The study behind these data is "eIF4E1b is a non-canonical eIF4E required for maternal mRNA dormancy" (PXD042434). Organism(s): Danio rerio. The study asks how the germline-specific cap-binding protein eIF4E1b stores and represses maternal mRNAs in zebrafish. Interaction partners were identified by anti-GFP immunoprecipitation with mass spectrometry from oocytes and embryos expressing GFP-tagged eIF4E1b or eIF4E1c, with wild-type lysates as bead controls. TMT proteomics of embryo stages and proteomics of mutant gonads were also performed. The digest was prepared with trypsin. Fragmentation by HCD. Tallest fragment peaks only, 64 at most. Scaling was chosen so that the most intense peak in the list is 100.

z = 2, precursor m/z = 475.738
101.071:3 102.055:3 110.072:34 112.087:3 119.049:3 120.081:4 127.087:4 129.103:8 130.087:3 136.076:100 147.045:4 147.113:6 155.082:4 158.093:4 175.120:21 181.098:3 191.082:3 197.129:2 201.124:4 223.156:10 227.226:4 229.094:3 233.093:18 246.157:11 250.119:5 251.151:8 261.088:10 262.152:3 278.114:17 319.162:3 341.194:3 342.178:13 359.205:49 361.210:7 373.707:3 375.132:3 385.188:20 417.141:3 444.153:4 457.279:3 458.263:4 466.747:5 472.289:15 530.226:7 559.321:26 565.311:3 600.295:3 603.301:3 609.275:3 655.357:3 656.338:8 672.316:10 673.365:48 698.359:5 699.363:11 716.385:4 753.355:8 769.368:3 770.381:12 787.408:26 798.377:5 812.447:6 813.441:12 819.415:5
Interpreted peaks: 175.12 = y1, 262.15 = y2, 359.21 = y3, 472.29 = y4, 559.32 = y5, 673.37 = y6, 787.41 = y7, 278.11 = b2, 158.09 = y1-NH3, 341.19 = y3-H2O, 342.18 = y3-NH3, 655.36 = y6-H2O, 656.34 = y6-NH3, 770.38 = y7-NH3, 261.09 = b2-NH3, 375.13 = b3-NH3, 250.12 = a2, 201.12 = internal SL, 229.09 = internal NN, 112.09 = imm. R-NH3, 136.08 = imm. Y
Best match: YNNSLPSR (0.99)
Modifications: none
Elemental formula: C40H63N13O14
Share of listed intensity explained: 58%
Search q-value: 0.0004
Protein: Piwi-like protein 1 (piwil1, Q8UVX0)
Location: 686-693
Species: Danio rerio
Measured neutral mass: 949.461 Da